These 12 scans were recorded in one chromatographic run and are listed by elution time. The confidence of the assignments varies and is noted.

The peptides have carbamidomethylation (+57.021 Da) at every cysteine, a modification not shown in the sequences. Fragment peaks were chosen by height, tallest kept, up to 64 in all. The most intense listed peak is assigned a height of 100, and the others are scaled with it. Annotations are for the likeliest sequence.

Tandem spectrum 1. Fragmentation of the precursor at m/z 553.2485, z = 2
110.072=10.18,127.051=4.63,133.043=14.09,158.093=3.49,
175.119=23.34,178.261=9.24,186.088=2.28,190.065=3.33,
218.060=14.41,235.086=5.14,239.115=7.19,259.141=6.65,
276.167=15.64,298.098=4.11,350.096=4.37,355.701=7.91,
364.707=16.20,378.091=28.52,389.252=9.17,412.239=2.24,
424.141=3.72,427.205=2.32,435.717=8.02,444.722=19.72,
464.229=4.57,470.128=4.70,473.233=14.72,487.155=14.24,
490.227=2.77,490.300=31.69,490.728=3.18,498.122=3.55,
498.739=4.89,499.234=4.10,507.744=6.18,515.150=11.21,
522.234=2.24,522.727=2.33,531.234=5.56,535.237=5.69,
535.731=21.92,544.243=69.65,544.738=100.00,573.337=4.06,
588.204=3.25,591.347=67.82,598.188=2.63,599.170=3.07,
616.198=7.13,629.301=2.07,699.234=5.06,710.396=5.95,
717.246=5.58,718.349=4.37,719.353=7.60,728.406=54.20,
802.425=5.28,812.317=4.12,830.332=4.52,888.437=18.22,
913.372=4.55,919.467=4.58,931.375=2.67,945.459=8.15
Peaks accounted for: [(110.072, "immonium H"), (133.043, "a1"), (158.093, "y1-NH3"), (175.119, "y1"), (190.065, "a2"), (218.060, "b2"), (239.115, "int(HT)"), (259.141, "y2-NH3"), (276.167, "y2"), (298.098, "int(CH)"), (350.096, "a3"), (355.701, "y6-H2O++"), (364.707, "y6++"), (378.091, "b3"), (389.252, "y3"), (435.717, "y7-H2O++"), (444.722, "y7++"), (464.229, "y8-H2O++"), (473.233, "y8++"), (487.155, "a4"), (490.300, "y4"), (515.150, "b4"), (544.243, "parent-H2O++"), (544.738, "parent-NH3++"), (573.337, "y5-H2O"), (588.204, "a5"), (591.347, "y5"), (598.188, "b5-H2O"), (616.198, "b5"), (699.234, "b6-H2O"), (710.396, "y6-H2O"), (717.246, "b6"), (728.406, "y6"), (812.317, "b7-H2O"), (830.332, "b7"), (888.437, "y7"), (913.372, "b8-H2O"), (931.375, "b8"), (945.459, "y8")]
Possible sequences:
1. CGCHTTITR, 99%

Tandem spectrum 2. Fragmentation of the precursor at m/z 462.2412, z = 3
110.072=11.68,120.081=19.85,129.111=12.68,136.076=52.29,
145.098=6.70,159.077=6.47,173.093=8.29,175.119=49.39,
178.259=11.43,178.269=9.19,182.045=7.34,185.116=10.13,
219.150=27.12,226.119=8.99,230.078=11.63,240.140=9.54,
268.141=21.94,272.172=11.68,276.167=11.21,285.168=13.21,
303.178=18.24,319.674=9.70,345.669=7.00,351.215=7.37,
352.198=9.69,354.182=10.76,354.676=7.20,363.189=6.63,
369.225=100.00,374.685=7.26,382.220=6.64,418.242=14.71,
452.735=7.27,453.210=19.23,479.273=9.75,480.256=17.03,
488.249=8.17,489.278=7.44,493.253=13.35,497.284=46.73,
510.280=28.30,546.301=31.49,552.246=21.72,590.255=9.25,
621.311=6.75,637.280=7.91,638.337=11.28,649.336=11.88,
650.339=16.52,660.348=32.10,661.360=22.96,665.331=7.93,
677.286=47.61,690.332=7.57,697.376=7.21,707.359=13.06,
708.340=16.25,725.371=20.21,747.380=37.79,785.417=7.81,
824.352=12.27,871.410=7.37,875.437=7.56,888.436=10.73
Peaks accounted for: [(136.076, "immonium Y"), (175.119, "y1"), (185.116, "y3++"), (226.119, "int(PQ)"), (268.141, "b2-NH3"), (272.172, "y2"), (285.168, "b2"), (319.674, "b5++"), (351.215, "y3-H2O"), (352.198, "y3-NH3"), (354.182, "b6-H2O++"), (354.676, "b6-NH3++"), (363.189, "b6++"), (369.225, "y3"), (382.220, "b3"), (479.273, "y4-H2O"), (480.256, "y4-NH3"), (493.253, "b4-NH3"), (497.284, "y4"), (510.280, "b4"), (621.311, "b5-NH3"), (638.337, "b5"), (660.348, "y5"), (697.376, "a6"), (707.359, "b6-H2O"), (708.340, "b6-NH3"), (725.371, "b6"), (747.380, "y6"), (871.410, "b7-NH3"), (875.437, "y7"), (888.436, "b7")]
Possible sequences:
1. QRPQQSYQPPR, 99%

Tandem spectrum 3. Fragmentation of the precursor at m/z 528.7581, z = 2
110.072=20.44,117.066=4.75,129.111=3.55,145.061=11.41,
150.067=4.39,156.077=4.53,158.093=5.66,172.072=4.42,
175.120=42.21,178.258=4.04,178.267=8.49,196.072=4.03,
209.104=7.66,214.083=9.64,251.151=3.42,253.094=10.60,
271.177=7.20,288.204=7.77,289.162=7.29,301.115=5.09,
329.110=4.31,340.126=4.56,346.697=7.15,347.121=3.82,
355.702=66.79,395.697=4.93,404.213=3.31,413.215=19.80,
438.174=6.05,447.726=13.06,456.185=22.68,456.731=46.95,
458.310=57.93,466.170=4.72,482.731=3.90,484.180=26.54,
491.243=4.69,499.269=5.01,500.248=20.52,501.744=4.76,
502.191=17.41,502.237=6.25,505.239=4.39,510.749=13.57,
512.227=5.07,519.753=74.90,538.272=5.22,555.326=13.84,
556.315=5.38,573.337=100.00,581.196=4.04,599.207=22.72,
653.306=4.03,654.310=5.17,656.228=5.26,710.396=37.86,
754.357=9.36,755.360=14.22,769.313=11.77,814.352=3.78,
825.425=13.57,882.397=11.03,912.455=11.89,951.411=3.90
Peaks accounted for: [(110.072, "immonium H"), (117.066, "a2"), (145.061, "b2"), (158.093, "y1-NH3"), (175.120, "y1"), (214.083, "b3-H2O"), (253.094, "int(DH)"), (271.177, "y2-NH3"), (288.204, "y2"), (329.110, "b4-H2O"), (340.126, "int(SDH)"), (347.121, "b4"), (355.702, "y6++"), (404.213, "y7-H2O++"), (413.215, "y7++"), (447.726, "y8-H2O++"), (456.185, "a5"), (456.731, "y8++"), (458.310, "y4"), (466.170, "b5-H2O"), (484.180, "b5"), (491.243, "y9-H2O++"), (500.248, "y9++"), (519.753, "parent-H2O++"), (556.315, "y5-NH3"), (573.337, "y5"), (581.196, "b6-H2O"), (599.207, "b6"), (656.228, "b7"), (710.396, "y6"), (769.313, "b8"), (825.425, "y7"), (882.397, "b9"), (912.455, "y8")]
Possible sequences:
1. GSSDHN(+0.98)GILR, 99%

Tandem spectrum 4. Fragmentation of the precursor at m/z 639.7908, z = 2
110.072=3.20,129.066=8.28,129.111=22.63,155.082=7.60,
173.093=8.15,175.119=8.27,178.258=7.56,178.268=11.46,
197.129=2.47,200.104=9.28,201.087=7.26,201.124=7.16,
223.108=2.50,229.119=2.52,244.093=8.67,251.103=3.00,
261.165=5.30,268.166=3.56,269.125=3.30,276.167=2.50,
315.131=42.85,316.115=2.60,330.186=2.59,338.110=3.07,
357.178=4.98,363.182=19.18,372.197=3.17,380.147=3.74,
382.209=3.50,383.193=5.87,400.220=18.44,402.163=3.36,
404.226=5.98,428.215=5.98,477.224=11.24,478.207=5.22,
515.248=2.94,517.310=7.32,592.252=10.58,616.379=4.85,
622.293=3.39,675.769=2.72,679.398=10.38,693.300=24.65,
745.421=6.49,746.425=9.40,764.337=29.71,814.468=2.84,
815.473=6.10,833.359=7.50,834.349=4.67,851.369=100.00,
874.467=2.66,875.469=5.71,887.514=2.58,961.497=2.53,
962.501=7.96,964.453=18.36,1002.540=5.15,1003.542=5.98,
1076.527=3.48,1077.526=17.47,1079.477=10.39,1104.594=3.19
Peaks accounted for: [(129.066, "b2"), (155.082, "int(AT-H2O)"), (173.093, "int(AT)"), (175.119, "y1"), (200.104, "b3"), (201.124, "int(IS)"), (229.119, "int(DI)"), (244.093, "int(GAD)"), (315.131, "b4"), (357.178, "int(GADI)"), (363.182, "y3"), (400.220, "a5"), (402.163, "int(ATNN(+0.98))"), (428.215, "b5"), (478.207, "y4"), (515.248, "b6"), (592.252, "y5"), (693.300, "y6"), (764.337, "y7"), (833.359, "y8-H2O"), (834.349, "y8-NH3"), (851.369, "y8"), (964.453, "y9"), (1079.477, "y10")]
Possible sequences:
1. AGADISATNN(+0.98)GMR, 90%
2. AGADISATN(+0.98)NGMR, 10%

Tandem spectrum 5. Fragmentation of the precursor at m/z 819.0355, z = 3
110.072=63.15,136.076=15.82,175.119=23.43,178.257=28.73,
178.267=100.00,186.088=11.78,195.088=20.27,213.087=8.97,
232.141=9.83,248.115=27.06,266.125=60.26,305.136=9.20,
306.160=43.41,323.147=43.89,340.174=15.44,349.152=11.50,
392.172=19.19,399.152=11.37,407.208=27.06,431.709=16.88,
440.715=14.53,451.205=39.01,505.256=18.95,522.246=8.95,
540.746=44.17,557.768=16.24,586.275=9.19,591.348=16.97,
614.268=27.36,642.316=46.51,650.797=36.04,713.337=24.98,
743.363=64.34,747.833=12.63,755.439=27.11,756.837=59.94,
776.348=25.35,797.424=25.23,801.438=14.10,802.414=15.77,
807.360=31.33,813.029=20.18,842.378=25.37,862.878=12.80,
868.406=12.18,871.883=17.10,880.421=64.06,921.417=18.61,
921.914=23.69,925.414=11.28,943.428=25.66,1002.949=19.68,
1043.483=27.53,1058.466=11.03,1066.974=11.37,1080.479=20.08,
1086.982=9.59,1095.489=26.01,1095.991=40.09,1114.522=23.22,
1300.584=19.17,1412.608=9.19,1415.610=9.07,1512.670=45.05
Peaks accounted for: [(110.072, "immonium H"), (136.076, "immonium Y"), (175.119, "y1"), (186.088, "int(GQ)"), (195.088, "int(GH)"), (213.087, "int(PD)"), (232.141, "y2"), (248.115, "b3-H2O"), (266.125, "b3"), (305.136, "b4-H2O"), (323.147, "b4"), (349.152, "int(GQY)"), (392.172, "y3"), (399.152, "int(PDGE)"), (431.709, "y7-H2O++"), (440.715, "y7++"), (451.205, "b5"), (505.256, "y4"), (522.246, "y8++"), (557.768, "y9++"), (586.275, "a6"), (614.268, "b6"), (642.316, "y5"), (650.797, "y11++"), (713.337, "b7"), (743.363, "y6"), (747.833, "y13-H2O++"), (756.837, "y13++"), (776.348, "y20+++"), (807.360, "y14++"), (813.029, "parent-H2O+++"), (842.378, "b8"), (862.878, "y15-H2O++"), (871.883, "y15++"), (880.421, "y7"), (921.417, "y16++"), (921.914, "y16++ M+1"), (925.414, "b9-H2O"), (943.428, "b9"), (1002.949, "y17++"), (1043.483, "y8"), (1058.466, "y18-NH3++"), (1066.974, "y18++"), (1086.982, "y19-NH3++"), (1095.489, "y19++"), (1095.991, "y19++ M+1"), (1114.522, "y9"), (1300.584, "y11"), (1412.608, "b14"), (1415.610, "y12"), (1512.670, "y13")]
Possible sequences:
1. AGHGQYVETPDGEAYHTHLCGR, 99%

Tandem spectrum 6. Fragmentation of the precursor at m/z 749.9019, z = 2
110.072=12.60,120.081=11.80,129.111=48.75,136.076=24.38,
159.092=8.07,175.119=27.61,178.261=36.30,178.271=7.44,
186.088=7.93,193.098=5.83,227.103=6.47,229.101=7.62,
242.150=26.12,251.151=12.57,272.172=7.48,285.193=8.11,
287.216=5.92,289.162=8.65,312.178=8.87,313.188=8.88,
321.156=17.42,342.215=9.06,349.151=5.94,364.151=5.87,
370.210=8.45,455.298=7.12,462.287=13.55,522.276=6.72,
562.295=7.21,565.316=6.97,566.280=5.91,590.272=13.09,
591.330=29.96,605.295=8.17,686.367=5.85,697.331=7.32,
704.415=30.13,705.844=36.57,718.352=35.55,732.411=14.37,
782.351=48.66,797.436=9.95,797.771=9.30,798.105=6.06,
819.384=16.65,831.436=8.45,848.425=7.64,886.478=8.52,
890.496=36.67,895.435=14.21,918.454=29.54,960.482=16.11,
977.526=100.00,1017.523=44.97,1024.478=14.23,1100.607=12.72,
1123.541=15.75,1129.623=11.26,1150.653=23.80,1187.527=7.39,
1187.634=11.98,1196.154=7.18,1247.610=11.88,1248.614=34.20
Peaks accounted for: none made
Possible sequences: unassigned

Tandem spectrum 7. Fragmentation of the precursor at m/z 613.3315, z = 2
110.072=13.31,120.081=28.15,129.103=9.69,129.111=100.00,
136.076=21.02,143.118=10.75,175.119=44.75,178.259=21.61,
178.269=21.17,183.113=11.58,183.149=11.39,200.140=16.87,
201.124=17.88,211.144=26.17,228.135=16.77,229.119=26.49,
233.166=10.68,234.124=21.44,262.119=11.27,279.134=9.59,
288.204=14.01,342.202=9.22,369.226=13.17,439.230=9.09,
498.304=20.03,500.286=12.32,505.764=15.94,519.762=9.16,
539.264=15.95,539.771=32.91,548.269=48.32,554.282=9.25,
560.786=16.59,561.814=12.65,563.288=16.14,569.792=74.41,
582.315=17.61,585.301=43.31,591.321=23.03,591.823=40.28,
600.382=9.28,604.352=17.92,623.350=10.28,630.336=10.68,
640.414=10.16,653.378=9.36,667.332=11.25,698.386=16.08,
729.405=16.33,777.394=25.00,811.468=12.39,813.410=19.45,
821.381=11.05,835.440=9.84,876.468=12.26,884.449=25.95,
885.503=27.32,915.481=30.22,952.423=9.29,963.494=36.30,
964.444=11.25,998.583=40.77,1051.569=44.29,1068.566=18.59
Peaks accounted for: [(175.119, "y1"), (201.124, "a2"), (229.119, "b2"), (342.202, "b3"), (585.301, "y5"), (698.386, "y6"), (813.410, "y7"), (884.449, "y8")]
Possible sequences:
1. DLLADLPPESR, 90%

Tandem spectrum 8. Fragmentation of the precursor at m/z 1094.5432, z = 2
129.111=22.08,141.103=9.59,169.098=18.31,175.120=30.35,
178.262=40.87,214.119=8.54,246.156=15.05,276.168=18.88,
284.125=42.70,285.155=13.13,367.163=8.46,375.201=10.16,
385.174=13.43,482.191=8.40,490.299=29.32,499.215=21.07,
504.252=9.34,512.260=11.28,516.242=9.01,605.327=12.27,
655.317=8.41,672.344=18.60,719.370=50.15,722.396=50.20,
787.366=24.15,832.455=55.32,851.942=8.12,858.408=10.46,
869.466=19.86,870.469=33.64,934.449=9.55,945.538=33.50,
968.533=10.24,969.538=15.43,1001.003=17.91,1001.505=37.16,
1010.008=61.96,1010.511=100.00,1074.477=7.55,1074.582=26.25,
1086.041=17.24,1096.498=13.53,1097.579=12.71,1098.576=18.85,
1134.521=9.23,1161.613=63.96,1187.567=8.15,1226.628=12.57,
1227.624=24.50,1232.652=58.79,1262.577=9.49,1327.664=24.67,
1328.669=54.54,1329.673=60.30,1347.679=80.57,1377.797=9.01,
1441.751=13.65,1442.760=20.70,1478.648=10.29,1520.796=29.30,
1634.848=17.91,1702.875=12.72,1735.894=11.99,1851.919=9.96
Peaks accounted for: [(175.120, "y1"), (246.156, "y2"), (375.201, "y3"), (512.260, "y4"), (722.396, "y6"), (869.466, "y7"), (870.469, "y7 M+1"), (968.533, "y8"), (969.538, "y8 M+1"), (1097.579, "y9"), (1098.576, "y9 M+1"), (1226.628, "y10"), (1227.624, "y10 M+1"), (1327.664, "y11"), (1328.669, "y11 M+1"), (1329.673, "y11 M+2")]
Possible sequences:
1. ESVGGGPYLTEEVFPLHEAR selected as M+1, 90%

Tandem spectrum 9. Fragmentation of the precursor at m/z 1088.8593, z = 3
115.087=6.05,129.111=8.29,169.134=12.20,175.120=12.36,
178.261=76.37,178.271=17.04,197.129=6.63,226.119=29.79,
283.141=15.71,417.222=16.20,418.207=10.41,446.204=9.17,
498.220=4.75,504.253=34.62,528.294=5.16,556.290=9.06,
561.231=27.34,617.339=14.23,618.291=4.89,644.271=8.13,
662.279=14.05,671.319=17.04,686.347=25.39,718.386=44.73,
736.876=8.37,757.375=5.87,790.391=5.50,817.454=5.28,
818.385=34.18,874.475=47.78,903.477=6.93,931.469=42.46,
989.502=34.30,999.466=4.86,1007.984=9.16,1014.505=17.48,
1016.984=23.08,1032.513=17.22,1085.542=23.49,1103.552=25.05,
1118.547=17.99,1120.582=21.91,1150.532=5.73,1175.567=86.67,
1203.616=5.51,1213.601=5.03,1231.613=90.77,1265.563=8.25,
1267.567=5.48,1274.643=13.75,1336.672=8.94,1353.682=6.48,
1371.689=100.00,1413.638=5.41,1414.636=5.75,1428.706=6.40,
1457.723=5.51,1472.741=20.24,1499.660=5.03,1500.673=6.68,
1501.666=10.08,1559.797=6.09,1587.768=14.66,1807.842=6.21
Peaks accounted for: [(169.134, "int(PV-CO)"), (175.120, "y1"), (197.129, "int(PV)"), (226.119, "int(QP)"), (283.141, "int(PQG)"), (417.222, "y4"), (446.204, "int(PQGY)"), (498.220, "int(PVGEN(+0.98))"), (504.253, "y5"), (528.294, "a5"), (556.290, "b5"), (561.231, "int(PQGYD)"), (617.339, "y6"), (662.279, "int(PQGYDT)"), (671.319, "b6"), (686.347, "y14++"), (718.386, "y7"), (736.876, "y15++"), (757.375, "b14++"), (790.391, "a7"), (817.454, "y8"), (818.385, "b7"), (874.475, "y9"), (903.477, "a8"), (931.469, "b8"), (989.502, "y10"), (1007.984, "y20-H2O++"), (1014.505, "b9-H2O"), (1016.984, "y20++"), (1032.513, "b9"), (1085.542, "b10-H2O"), (1103.552, "b10"), (1118.547, "y11"), (1175.567, "y12"), (1203.616, "a11"), (1213.601, "b11-H2O"), (1231.613, "b11"), (1274.643, "y13"), (1353.682, "y14-H2O"), (1371.689, "y14"), (1472.741, "y15"), (1587.768, "y16"), (1807.842, "y18")]
Possible sequences:
1. LAYAHDFITAQPQGYDTPVGEN(+0.98)GVTLSGGQR selected as M+1, 90%

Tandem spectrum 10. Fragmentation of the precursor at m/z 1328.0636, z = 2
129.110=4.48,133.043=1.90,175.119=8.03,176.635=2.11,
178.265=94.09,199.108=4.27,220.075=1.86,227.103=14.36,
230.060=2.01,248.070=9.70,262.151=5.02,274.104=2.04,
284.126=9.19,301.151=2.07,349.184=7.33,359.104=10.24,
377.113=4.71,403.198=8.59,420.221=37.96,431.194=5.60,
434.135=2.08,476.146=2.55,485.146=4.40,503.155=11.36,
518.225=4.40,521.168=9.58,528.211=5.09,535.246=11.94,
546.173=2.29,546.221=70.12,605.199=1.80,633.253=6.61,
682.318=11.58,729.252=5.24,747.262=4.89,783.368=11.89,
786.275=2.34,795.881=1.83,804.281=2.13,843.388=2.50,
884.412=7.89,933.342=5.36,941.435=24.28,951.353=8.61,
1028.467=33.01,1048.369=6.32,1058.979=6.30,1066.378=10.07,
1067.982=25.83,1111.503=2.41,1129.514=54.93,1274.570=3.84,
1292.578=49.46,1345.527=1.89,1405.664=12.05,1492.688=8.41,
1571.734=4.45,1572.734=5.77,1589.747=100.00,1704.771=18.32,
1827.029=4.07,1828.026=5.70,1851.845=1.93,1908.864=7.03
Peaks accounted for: [(133.043, "a1"), (175.119, "y1"), (199.108, "int(PE-CO)"), (220.075, "a2"), (227.103, "int(PE)"), (230.060, "b2-H2O"), (248.070, "b2"), (262.151, "y2"), (274.104, "int(SEG)"), (284.126, "int(PEG)"), (349.184, "y3"), (359.104, "b3-H2O"), (377.113, "b3"), (403.198, "y4-NH3"), (420.221, "y4"), (431.194, "int(PEGF)"), (434.135, "b4"), (503.155, "b5-H2O"), (518.225, "y5-NH3"), (521.168, "b5"), (535.246, "y5"), (546.221, "int(PEGFD)"), (682.318, "y6"), (729.252, "b7-H2O"), (747.262, "b7"), (783.368, "y7"), (786.275, "b8-H2O"), (804.281, "b8"), (884.412, "y8"), (933.342, "b9-H2O"), (941.435, "y9"), (951.353, "b9"), (1028.467, "y10"), (1048.369, "b10-H2O"), (1058.979, "y20-H2O++"), (1066.378, "b10"), (1067.982, "y20++"), (1111.503, "y21++"), (1129.514, "y11"), (1274.570, "y12-H2O"), (1292.578, "y12"), (1345.527, "b13-H2O"), (1405.664, "y13"), (1492.688, "y14"), (1571.734, "y15-H2O"), (1572.734, "y15-H2O M+1"), (1589.747, "y15"), (1704.771, "y16"), (1851.845, "y17"), (1908.864, "y18")]
Possible sequences:
1. CSEGSPEGFDPSLYTSGTTFDASSR, 99%

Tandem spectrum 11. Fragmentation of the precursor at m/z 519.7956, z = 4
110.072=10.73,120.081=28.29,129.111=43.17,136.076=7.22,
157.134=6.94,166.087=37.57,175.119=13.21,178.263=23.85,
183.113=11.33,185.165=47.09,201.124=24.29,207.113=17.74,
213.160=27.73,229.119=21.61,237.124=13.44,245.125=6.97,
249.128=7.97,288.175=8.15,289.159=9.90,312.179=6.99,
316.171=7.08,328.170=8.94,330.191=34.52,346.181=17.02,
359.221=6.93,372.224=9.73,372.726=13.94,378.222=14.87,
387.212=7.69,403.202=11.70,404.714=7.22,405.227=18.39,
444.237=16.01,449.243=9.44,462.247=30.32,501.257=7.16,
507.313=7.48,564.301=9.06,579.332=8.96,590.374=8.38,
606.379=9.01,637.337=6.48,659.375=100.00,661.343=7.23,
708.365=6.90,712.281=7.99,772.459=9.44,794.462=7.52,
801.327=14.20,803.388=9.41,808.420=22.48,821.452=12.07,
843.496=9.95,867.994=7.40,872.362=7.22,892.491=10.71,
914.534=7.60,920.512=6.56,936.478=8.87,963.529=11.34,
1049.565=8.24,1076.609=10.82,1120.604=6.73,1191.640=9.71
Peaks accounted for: [(110.072, "immonium H"), (175.119, "y1"), (201.124, "a2"), (229.119, "b2"), (312.179, "y2"), (330.191, "y5++"), (378.222, "y6-NH3++"), (606.379, "y11++"), (659.375, "y5"), (772.459, "y6"), (843.496, "y7"), (867.994, "y16++"), (914.534, "y8"), (1049.565, "b10")]
Possible sequences:
1. LDISDAHLIALAALPLHHR, 90%

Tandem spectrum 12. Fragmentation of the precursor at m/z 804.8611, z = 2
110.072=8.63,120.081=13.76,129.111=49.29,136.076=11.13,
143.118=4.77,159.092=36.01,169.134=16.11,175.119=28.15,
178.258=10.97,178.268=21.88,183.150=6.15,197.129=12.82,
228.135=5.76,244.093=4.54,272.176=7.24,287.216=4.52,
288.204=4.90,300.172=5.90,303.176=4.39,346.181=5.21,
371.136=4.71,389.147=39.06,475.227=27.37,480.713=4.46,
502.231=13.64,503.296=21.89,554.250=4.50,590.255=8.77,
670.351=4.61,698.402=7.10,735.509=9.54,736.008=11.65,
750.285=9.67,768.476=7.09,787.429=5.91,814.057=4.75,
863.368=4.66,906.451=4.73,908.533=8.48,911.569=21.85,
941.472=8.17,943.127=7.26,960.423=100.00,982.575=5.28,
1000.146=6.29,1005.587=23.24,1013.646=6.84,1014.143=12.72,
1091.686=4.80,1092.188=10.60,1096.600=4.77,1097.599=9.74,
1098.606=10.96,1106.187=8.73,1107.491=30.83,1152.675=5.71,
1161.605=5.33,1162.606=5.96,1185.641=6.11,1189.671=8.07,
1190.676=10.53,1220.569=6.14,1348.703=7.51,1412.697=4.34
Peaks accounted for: [(120.081, "immonium F"), (159.092, "immonium W"), (175.119, "y1"), (244.093, "int(NE)"), (272.176, "int(WL-CO)"), (300.172, "int(WL)"), (371.136, "b3-H2O"), (389.147, "b3"), (475.227, "y4"), (480.713, "y8++"), (502.231, "b4"), (554.250, "y9++"), (590.255, "y5"), (750.285, "y6"), (863.368, "y7"), (960.423, "y8"), (1107.491, "y9"), (1220.569, "y10")]
Possible sequences:
1. SDWLFPICN(+0.98)GNER, 99%

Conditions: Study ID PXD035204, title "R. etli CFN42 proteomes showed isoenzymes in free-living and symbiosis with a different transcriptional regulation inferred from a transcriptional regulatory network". The sample was taken from Rhizobium etli CFN 42. The sample: strain: CFN42; material: free-living cells; setting: free-living culture; time: 6 h growth; medium: minimal medium with ammonium chloride and succinate. Protease used: trypsin. These are HCD spectra acquired on LTQ.